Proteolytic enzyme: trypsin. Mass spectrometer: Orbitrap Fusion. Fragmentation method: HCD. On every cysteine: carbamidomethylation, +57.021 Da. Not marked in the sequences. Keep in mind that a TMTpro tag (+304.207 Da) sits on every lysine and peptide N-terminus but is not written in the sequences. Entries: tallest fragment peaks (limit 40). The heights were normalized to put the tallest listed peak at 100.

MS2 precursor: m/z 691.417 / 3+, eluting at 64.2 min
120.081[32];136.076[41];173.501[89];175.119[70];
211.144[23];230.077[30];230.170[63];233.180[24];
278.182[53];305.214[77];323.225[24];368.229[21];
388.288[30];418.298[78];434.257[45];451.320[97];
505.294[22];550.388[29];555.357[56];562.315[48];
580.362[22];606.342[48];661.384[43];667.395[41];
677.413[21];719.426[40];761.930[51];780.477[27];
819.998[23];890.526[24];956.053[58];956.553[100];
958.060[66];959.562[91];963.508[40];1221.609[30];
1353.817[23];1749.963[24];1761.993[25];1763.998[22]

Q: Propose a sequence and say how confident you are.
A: EATLPLPRPQDVK
Chance of being right: 0.99
Other candidates: none found

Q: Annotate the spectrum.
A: 305.214 [tag ion], 434.257 [b1], 451.320 [y1], 505.294 [b2], 550.388 [y2], 606.342 [b3], 677.413 [y9^2], 719.426 [b4], 761.930 [b11^2], 819.998 [y12^2], 890.526 [y5], 1353.817 [y9]

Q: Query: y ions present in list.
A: y1, y2, y5, y9 and y12.